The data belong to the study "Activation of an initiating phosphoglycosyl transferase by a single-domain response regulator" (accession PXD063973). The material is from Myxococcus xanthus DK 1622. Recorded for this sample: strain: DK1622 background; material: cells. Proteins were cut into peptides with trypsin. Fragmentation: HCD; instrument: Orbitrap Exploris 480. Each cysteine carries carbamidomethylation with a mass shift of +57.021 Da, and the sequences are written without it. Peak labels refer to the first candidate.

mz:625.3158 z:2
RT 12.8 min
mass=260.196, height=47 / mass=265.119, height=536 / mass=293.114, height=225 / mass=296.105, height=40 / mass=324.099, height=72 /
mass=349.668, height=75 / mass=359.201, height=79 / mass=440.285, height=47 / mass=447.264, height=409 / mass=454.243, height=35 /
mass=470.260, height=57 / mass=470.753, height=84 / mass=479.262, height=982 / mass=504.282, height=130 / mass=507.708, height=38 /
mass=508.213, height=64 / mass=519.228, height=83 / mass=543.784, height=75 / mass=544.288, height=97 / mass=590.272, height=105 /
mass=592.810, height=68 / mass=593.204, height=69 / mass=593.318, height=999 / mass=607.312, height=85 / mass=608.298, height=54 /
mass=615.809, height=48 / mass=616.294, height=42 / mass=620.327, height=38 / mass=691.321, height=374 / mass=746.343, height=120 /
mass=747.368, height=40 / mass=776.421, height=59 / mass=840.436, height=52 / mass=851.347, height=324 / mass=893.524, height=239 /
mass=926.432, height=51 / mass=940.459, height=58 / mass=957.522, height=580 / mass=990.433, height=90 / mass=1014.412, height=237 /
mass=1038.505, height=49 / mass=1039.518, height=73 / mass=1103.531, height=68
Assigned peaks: 260.196 y2, 265.119 a2, 293.114 b2, 440.285 y4-CH4SO, 447.264 y8-CH4SO++, 454.243 internal EPAR, 470.260 y8-H2O++, 470.753 y8-NH3++, 479.262 y8++, 504.282 y4, 543.784 y9++, 544.288 y9++ M+1, 593.318 precursor-CH4SO++, 616.294 y5-NH3, 746.343 b6, 893.524 y8-CH4SO, 926.432 b8-CH4SO, 957.522 y8, 990.433 b8, 1039.518 b9-CH4SO, 1103.531 b9
Candidates: {"YEPAREPM(+15.99)LK": "99%"}
Calculated monoisotopic mass: 1248.6173 Da
Error: -0.2 ppm
Matched intensity: 70%
Bonds covered: 5 of 9
From protein: Conserved domain protein (MXAN_3291, Q1D783)
Organism: Myxococcus xanthus
Precursor neutral mass: 1248.617 Da
Residues whose order the peaks leave open: P3-E6, P7-M8